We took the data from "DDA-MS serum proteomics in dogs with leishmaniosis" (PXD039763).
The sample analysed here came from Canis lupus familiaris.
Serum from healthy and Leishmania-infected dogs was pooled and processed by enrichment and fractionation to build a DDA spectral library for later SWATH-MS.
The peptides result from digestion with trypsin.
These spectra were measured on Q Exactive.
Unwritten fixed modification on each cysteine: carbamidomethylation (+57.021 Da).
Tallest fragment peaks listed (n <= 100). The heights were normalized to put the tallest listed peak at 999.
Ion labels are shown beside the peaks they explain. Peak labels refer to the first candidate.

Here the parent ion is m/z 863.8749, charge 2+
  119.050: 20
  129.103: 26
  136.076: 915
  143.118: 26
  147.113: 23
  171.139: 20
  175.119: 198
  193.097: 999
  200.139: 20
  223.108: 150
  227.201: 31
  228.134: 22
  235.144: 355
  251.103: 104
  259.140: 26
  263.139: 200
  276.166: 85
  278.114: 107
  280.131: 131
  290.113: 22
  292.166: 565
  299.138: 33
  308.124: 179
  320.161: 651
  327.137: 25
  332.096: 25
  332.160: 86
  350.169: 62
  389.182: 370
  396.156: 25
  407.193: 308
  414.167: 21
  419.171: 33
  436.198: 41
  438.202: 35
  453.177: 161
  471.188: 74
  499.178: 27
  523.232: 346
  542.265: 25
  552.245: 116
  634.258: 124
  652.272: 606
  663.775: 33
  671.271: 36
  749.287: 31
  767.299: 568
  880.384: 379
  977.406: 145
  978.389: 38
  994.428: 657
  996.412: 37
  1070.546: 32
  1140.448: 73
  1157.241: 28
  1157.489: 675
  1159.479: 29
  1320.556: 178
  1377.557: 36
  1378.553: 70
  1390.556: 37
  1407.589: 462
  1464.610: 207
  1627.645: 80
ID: not identified